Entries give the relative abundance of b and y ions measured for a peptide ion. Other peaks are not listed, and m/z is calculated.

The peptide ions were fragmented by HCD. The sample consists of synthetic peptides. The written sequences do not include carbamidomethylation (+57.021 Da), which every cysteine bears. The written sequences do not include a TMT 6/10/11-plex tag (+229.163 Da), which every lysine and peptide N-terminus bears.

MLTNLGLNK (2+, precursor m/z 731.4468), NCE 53
361.211 100 b1
376.276 16 y1
474.295 31 b2
490.319 9 y2
575.342 15 b3
603.403 2 y3
660.424 4 y4
689.385 14 b4
773.508 1 y5
802.469 2 b5
859.491 2 b6

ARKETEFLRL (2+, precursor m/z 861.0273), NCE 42
288.203 33 y2
301.207 35 b1
457.308 46 b2
522.832 16 b5(2+)
548.355 70 y4
587.353 100 b6(2+)
660.887 57 b7(2+)
717.429 81 b8(2+)
778.446 68 y6
795.480 59 b9(2+)
943.609 22 b4
1173.699 39 b6
1433.852 52 b8

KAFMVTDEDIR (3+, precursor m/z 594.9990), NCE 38
175.119 25 y1
288.203 100 y2
294.218 7 b1(2+)
329.736 8 b2(2+)
403.270 21 b3(2+)
468.791 24 b4(2+)
518.325 11 b5(2+)
532.273 7 y4
568.849 5 b6(2+)
626.362 21 b7(2+)
647.299 1 y5
658.465 2 b2
690.883 5 b8(2+)
748.397 24 b9(2+)
805.534 2 b3
847.416 2 y7
936.574 3 b4
978.456 2 y8
1125.525 1 y9
1196.562 2 y10

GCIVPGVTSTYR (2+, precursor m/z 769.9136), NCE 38
175.119 38 y1
287.192 17 b1
338.182 8 y2
439.230 5 y3
447.222 56 b2
526.262 6 y4
560.306 78 b3
627.310 5 y5
659.375 100 b4
726.378 2 y6
783.400 6 y7
813.449 15 b6
880.452 66 y8
912.517 11 b7
979.521 16 y9
1013.565 4 b8
1092.605 7 y10
1100.597 2 b9
1201.645 3 b10
1252.635 4 y11

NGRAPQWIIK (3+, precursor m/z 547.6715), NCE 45
279.172 35 b3(2+)
314.690 2 b4(2+)
344.213 12 b1
363.216 6 b5(2+)
376.276 100 y1
401.235 15 b2
427.246 32 b6(2+)
489.360 84 y2
520.285 33 b7(2+)
557.336 8 b3
576.827 12 b8(2+)
602.444 35 y3
628.373 2 b4
633.369 3 b9(2+)
649.401 2 y9(2+)
725.426 13 b5
788.523 19 y4
853.484 17 b6
1013.635 9 y6
1039.563 9 b7
1152.648 4 b8

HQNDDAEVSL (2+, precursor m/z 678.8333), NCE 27
219.134 12 y2
318.202 4 y3
367.229 1 b1
420.196 6 b5(2+)
455.714 15 b6(2+)
495.288 1 b2
520.236 100 b7(2+)
569.770 29 b8(2+)
613.286 13 b9(2+)
724.358 1 b4
839.385 3 b5
910.422 4 b6
1039.464 16 b7
1138.533 7 b8

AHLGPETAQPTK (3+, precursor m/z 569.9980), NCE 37
239.165 2 y2(2+)
287.692 16 y3(2+)
301.207 9 b1
304.690 14 b4(2+)
353.216 3 b5(2+)
376.276 49 y1
417.737 27 b6(2+)
438.266 35 b2
468.261 17 b7(2+)
477.323 31 y2
503.780 10 b8(2+)
551.350 22 b3
567.809 10 b9(2+)
574.376 100 y3
608.372 38 b4
702.435 6 y4
773.472 4 y5
834.467 6 b6
874.520 2 y6
935.515 2 b7
1006.552 4 b8
1134.610 2 b9

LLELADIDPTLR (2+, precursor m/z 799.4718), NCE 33
175.119 9 y1
343.254 13 b1
456.338 9 b2
486.303 100 y4
585.381 14 b3
698.465 8 b4
714.414 8 y6
769.502 6 b5
884.529 19 b6
900.479 2 y8
997.613 5 b7
1013.563 4 y9
1112.640 49 b8
1142.605 4 y10
1255.689 7 y11

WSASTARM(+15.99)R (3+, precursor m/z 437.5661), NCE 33
175.119 60 y1
275.150 6 y4(2+)
325.674 3 y5(2+)
448.224 14 y8(2+)
495.272 39 b7(2+)
503.282 91 b2
568.790 18 b8(2+)
574.319 100 b3
661.351 37 b4
762.398 8 b5
833.435 7 b6

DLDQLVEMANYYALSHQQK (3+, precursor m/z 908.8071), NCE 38
345.197 24 b1
376.276 100 y1
385.230 26 y4(2+)
428.746 16 y5(2+)
458.281 12 b2
485.288 7 y6(2+)
504.334 62 y2
520.806 10 y7(2+)
573.308 56 b3
602.338 6 y8(2+)
632.393 71 y3
701.367 75 b4
769.452 43 y4
814.451 100 b5
841.930 4 y12(2+)
856.484 52 y5
913.519 60 b6
969.568 24 y6
1040.605 25 y7
1042.562 67 b7
1173.602 18 b8
1203.668 17 y8
1244.639 14 b9
1358.682 14 b10
1366.732 4 y9
1521.746 5 b11

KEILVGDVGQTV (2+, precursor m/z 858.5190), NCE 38
118.086 4 y1
219.134 14 y2
347.193 1 y3
549.868 7 b6(2+)
587.428 6 b1
607.381 100 b7(2+)
656.916 12 b8(2+)
685.426 12 b9(2+)
716.471 9 b2
749.456 7 b10(2+)
829.555 8 b3
942.639 9 b4
1041.707 6 b5
1098.729 2 b6
1213.756 12 b7
1312.824 1 b8
1369.846 2 b9